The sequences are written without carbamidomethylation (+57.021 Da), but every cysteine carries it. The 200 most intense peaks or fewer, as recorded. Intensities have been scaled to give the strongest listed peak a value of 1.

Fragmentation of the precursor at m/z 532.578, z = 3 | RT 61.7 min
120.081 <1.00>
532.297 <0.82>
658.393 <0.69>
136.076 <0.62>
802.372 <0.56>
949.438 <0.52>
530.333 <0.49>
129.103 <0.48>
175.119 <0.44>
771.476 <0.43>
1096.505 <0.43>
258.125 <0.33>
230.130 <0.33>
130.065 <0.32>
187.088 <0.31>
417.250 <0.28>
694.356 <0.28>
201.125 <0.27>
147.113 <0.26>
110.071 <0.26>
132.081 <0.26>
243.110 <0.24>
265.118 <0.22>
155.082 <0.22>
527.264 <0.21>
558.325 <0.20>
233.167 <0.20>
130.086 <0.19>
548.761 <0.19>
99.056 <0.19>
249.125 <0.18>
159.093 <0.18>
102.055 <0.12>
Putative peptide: AWNQFFGSMHNTR
Reliability: confident, 99%
Modifications: none
Molecular formula: C71H98N22O19S
Explained intensity: 40%
Backbone bonds with an ion: 6 of 12
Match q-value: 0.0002
Protein match: Inner membrane complex protein IMC2A (IMC2A, S8G6H2)
Species: Toxoplasma gondii
Observed mass: 1594.712 Da
Order not fixed by the main ion series: A1-W2, N3-Q4, G7-M9, H10-T12
Fragment annotation: imm(F) at 120.081, y7 at 802.372, y8 at 949.438, y1 at 175.119, y9 at 1096.505, b2 at 258.125, a2 at 230.130, imm(H) at 110.071, internal-NQ at 243.110, y4 at 527.264, y9++ at 548.761, imm(W) at 159.093

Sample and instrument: The sample was taken from Toxoplasma gondii ME49. Experimental condition: strain: ME49; extract: in-gel tryptic digest. Digestion protease: trypsin. Instrument used: Orbitrap Eclipse.